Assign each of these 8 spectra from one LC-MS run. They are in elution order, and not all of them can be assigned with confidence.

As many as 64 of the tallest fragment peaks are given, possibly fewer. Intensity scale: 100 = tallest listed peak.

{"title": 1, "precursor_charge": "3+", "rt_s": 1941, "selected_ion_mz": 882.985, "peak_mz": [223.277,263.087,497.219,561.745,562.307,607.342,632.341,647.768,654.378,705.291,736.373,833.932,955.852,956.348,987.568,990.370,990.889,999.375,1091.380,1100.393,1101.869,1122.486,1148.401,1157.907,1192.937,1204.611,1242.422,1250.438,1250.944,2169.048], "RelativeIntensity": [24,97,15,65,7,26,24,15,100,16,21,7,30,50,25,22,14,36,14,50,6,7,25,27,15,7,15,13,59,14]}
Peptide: ERPEHADSAEGDDSN[Ammonia-loss]DSDSSDNADE
Probability correct: 0.35
Peak identities: 263.087 y2; 497.219 b9²⁺; 561.745 b10²⁺; 647.768 b12²⁺; 705.291 b13²⁺; 955.852 b18²⁺; 956.348 b18²⁺+i; 990.370 b19-H2O²⁺; 999.375 b19²⁺; 1091.380 b21-H2O²⁺; 1100.393 b21²⁺; 1122.486 b10; 1148.401 b22-H2O²⁺; 1192.937 b23²⁺; 1250.438 b24²⁺; 1250.944 y24-NH3²⁺

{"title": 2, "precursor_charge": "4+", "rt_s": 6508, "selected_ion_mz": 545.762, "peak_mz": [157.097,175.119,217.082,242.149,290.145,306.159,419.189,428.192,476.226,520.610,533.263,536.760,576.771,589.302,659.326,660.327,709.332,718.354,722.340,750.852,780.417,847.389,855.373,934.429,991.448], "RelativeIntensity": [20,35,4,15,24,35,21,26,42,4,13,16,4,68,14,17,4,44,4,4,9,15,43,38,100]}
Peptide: AMGRDDFSRIPN[Deamidated]GTAGIEDR at M+1
Probability correct: 0.50
Other contenders: AMGRDDFSRIPNGTAGIEDR at M+2 [0.35]
Peak identities (first sequence): 175.119 y1; 242.149 internal AGI; 290.145 y2; 419.189 y3; 660.327 y6

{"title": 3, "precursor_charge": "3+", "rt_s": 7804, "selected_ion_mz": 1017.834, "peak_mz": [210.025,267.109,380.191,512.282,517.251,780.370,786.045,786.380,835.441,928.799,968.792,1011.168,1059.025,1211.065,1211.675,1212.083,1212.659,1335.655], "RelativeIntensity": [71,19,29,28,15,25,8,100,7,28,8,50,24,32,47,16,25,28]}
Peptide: EHIHIDGMPLHVVDTAGLRDTDDHVEK at M+2
Probability correct: 0.90
Chemical formula: C130H205N39O44S | Cleavages seen: 7 of 26 | Stretches of unproven order: E1-H2, I5-M8, P9-V13, D14-D22, H24-K27
Peak identities: 267.109 b2; 380.191 b3; 512.282 y4; 517.251 b4; 786.380 y14²⁺; 1011.168 p-H2O³⁺; 1059.025 y19²⁺; 1212.083 b22²⁺; 1335.655 y24²⁺

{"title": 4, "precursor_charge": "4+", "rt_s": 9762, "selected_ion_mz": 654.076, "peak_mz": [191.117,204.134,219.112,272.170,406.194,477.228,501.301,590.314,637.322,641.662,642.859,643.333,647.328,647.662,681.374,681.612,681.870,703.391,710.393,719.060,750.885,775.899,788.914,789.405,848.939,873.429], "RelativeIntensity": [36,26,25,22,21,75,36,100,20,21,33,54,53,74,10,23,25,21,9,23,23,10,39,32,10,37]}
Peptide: LGIALHLGHSVEGYEN[Deamidated]GC[Carbamidomethyl]LLASDGK at M+2
Probability correct: 0.90
Chemical formula: C113H179N31O38S | Cleavages seen: 7 of 24 | Stretches of unproven order: L1-G13, Y14-E15, N16-C18, S22-D23, G24-K25
Peak identities: 204.134 y2; 406.194 y4; 477.228 y5; 590.314 y6; 642.859 b13²⁺; 703.391 y7; 788.914 b15²⁺

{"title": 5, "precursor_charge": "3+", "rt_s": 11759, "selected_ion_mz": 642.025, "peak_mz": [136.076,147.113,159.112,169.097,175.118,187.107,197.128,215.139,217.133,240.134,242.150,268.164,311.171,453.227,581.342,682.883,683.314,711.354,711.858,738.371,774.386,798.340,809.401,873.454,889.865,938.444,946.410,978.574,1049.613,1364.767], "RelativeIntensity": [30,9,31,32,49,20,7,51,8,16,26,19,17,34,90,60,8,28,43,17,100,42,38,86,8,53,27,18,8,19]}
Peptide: VSVAAMPAFAGNLLPHSLK at M+1
Probability correct: 0.90
Chemical formula: C88H143N23O23S | Cleavages seen: 6 of 18 | Stretches of unproven order: V1-S2, V3-M6, P7-F9, G11-L14, P15-L18
Peak identities: 147.113 y1; 159.112 a2; 169.097 b2-H2O; 187.107 b2; 242.150 internal VAA; 268.164 b3-H2O; 581.342 y5; 682.883 y13²⁺; 978.574 y9; 1049.613 y10; 1364.767 y13

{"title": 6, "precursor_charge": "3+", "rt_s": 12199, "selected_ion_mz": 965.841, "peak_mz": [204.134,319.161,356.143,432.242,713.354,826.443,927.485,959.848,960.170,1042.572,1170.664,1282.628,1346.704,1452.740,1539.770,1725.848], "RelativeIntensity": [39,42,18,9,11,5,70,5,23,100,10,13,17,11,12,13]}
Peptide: RVNLDDITPEEVASWKPGETILLN[Deamidated]GK
Probability correct: 0.90
Chemical formula: C128H207N33O43 | Cleavages seen: 11 of 25 | Stretches of unproven order: R1-D6, P9-E11, V12-A13, P17-L22, G25-K26
Peak identities: 204.134 y2; 319.161 y3; 356.143 internal PEE; 432.242 y4; 713.354 b6; 826.443 b7; 927.485 b8; 959.848 p-H2O³⁺; 960.170 p-NH3³⁺; 1042.572 y10; 1170.664 y11; 1282.628 b11; 1346.704 b24²⁺; 1452.740 b13; 1539.770 b14; 1725.848 b15

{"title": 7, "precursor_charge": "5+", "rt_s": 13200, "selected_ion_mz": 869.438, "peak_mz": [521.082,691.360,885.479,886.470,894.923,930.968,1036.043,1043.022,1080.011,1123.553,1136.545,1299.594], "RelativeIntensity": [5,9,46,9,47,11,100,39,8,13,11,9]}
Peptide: LRPHNQAHC[Carbamidomethyl]KDC[Carbamidomethyl]SLAPLC[Carbamidomethyl]LPLSLNLEDMDALDEIVKR at M+1
Probability correct: 0.60
Peak identities: 894.923 b15²⁺; 930.968 y16²⁺; 1036.043 y18²⁺; 1080.011 b18²⁺; 1136.545 b19²⁺

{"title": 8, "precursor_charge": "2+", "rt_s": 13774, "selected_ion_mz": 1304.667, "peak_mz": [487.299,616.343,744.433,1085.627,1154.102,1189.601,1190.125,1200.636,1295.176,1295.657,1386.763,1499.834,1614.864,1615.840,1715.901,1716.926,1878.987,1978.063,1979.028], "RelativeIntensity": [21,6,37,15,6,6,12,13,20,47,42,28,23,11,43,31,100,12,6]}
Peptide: TQANNTVYTDLSVDELVKEALQR at M+1
Probability correct: 0.95
Chemical formula: C111H183N31O41 | Cleavages seen: 13 of 22 | Stretches of unproven order: T1-Q2, N4-T6, S12-V13, E15-V17, A20-R23
Peak identities: 487.299 y4; 616.343 y5; 744.433 y6; 1085.627 y9; 1154.102 y20²⁺; 1189.601 y21²⁺; 1200.636 y10; 1295.176 p-H2O²⁺; 1295.657 p-NH3²⁺; 1386.763 y12; 1499.834 y13; 1614.864 y14; 1715.901 y15; 1878.987 y16; 1978.063 y17

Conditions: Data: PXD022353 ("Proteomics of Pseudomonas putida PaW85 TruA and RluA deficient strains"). The sample was sourced from Pseudomonas putida KT2440. The enzyme used for digestion was trypsin. What were the spectra measured on? LTQ Orbitrap XL.